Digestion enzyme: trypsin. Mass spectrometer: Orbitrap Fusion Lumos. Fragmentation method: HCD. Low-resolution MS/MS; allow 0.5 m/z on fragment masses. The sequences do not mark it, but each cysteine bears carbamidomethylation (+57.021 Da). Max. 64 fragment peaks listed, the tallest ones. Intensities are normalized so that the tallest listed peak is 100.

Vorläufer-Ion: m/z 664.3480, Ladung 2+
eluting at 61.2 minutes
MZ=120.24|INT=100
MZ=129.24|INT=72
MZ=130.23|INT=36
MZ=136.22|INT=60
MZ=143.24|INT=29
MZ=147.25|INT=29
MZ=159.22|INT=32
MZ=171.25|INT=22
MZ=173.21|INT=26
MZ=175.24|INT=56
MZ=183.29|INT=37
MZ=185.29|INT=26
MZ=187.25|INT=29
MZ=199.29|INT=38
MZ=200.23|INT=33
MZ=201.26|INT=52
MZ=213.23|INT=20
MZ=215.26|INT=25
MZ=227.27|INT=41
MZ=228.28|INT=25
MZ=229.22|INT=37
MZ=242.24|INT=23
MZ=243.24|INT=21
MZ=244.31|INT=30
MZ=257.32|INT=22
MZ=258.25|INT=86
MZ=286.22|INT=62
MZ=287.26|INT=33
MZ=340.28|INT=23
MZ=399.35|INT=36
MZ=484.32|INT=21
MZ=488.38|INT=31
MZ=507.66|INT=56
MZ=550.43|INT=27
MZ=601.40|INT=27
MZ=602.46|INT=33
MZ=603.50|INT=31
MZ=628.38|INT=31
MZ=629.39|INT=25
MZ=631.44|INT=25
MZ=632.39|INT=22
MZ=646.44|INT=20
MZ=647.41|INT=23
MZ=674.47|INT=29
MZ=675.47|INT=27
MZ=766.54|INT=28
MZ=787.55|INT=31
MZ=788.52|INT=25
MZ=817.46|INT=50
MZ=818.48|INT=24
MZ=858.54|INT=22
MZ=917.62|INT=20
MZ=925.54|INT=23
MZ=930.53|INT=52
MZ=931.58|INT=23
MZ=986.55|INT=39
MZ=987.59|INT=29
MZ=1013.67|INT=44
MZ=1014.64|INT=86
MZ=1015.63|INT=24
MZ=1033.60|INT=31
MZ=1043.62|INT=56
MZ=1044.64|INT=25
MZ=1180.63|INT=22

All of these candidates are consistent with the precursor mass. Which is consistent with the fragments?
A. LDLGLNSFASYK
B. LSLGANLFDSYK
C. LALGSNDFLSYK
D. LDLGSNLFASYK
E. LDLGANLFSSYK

E, peptide LDLGANLFSSYK.

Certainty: 99%
What each peak is: {"imm. F": 120.24, "y1-H2O": 129.24, "imm. Y": 136.22, "y1": 147.25, "a2": 201.26, "b2": 229.22, "b4": 399.35, "y4": 484.32, "y10++": 550.43, "y5": 631.44, "y7": 858.54, "y9": 986.55, "y9 13C": 987.59}